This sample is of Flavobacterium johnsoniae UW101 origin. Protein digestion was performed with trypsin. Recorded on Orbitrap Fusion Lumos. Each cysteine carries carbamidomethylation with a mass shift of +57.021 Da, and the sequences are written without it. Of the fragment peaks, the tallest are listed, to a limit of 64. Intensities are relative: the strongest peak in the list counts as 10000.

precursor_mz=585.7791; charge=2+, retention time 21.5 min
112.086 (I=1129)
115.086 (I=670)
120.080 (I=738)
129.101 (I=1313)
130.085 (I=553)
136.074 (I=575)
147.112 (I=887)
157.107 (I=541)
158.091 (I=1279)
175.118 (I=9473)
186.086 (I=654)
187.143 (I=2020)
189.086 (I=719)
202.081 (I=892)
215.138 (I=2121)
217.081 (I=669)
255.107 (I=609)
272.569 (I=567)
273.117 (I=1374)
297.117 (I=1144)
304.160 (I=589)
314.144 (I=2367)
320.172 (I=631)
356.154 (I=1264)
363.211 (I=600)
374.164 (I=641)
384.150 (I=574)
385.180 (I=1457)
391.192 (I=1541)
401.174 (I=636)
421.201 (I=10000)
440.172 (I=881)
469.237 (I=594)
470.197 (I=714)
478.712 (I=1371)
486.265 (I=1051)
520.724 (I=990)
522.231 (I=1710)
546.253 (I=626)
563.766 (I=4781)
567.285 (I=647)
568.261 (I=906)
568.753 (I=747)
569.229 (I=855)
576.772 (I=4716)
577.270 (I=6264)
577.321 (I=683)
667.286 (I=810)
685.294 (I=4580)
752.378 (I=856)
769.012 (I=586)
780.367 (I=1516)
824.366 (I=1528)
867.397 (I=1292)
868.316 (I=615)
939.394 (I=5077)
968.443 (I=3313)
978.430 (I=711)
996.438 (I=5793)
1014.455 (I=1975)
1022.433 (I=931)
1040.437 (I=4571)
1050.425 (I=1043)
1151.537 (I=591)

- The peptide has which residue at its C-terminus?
  Arginine (R)

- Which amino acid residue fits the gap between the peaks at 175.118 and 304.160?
  Peak-to-peak difference 129.042; matches glutamate (E), residue mass 129.043.

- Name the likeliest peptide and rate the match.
  LTDRYMSER
Match confidence: very high, 99%
Also possible: -

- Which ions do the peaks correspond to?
  * 175.118 = y1
* 304.160 = y2
* 391.192 = y3
* 522.231 = y4
* 685.294 = y5
* 421.201 = y6^2
* 478.712 = y7^2
* 215.138 = b2
* 486.265 = b4
* 780.367 = b6
* 867.397 = b7
* 996.438 = b8
* 157.107 = y1-H2O
* 158.091 = y1-NH3
* 374.164 = y3-NH3
* 667.286 = y5-H2O
* 824.366 = y6-NH3
* 939.394 = y7-NH3
* 470.197 = y7-NH3^2
* 1040.437 = y8-NH3
* 520.724 = y8-NH3^2
* 469.237 = b4-NH3
* 978.430 = b8-H2O
* 187.143 = a2
* 968.443 = a8
* 576.772 = prec-H2O^2
* 577.270 = prec-NH3^2
* 189.086 = internal-TD-CO
* 217.081 = internal-TD
* 320.172 = internal-RY
* 112.086 = imm(R-NH3)
* 136.074 = imm(Y)

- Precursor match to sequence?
  m/z calculated: 585.7822. Resulting error: -5.3 ppm.

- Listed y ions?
  y1, y2, y3, y4, y5, y6 and y7.

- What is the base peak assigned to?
  The signal at m/z 421.201 corresponds to y6^2, namely the last 6 residues (RYMSER), charge 2+.